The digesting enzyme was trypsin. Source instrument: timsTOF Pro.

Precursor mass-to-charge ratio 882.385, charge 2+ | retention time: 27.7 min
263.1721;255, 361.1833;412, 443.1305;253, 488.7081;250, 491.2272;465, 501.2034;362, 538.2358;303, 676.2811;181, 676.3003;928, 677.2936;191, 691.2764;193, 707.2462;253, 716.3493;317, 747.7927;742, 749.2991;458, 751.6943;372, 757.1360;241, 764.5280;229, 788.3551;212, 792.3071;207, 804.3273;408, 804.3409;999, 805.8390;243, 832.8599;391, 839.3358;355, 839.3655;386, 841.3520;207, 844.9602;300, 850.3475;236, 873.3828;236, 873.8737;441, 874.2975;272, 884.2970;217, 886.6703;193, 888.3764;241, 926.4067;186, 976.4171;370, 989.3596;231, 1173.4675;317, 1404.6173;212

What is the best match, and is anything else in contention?
#1 VGIC(+57.02)GSDVHYWEEGR: 0.99

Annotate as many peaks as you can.
y13 2+ (804.3409), y5 (676.3003), y12 2+ (747.7927), precursor-NH3 2+ (873.8737), y3 (361.1833), y14 2+ (832.8599), y6 (839.3655), y7 (976.4171), y9-NH3 (1173.4675), y7 2+ (488.7081), precursor-H2O 2+ (873.3828), b8 (788.3551)

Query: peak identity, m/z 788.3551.
The signal at m/z 788.3551 corresponds to b8, namely the first 8 residues (VGICGSDV), charge 1+.

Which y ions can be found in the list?
y3, y5, y6, y7, y12, y13 and y14.

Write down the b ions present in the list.
b8.